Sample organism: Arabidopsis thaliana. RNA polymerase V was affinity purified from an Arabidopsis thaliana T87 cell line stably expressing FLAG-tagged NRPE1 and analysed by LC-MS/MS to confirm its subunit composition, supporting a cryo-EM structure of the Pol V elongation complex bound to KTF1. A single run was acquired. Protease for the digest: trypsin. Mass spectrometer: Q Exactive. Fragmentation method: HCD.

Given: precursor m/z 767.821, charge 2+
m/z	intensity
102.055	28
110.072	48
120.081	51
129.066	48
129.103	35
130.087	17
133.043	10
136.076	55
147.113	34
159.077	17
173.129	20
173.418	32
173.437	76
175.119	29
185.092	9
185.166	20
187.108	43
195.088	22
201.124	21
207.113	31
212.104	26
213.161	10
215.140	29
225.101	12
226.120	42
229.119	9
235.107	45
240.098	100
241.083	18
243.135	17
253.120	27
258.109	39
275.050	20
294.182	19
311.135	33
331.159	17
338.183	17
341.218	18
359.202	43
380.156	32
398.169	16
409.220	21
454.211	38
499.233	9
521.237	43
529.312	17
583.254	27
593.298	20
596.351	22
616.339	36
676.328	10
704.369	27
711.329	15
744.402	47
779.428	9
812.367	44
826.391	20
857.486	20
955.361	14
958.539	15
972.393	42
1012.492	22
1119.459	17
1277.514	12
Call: EQASFC[Carbamidomethyl]TQEC[Carbamidomethyl]FK [99%]
Calculated mass: 1533.6228 Da | Cleavages seen: 8 of 11 | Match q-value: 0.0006
Peak labels: 147.113 y1, 294.182 y2, 454.211 y3, 583.254 y4, 812.367 y6, 972.393 y7, 1119.459 y8, 1277.514 y10, 258.109 b2, 129.103 y1-H2O, 130.087 y1-NH3, 955.361 y7-NH3, 240.098 b2-H2O, 241.083 b2-NH3, 311.135 b3-H2O, 398.169 b4-H2O, 102.055 a1, 120.081 F immonium, 133.043 C(cam) immonium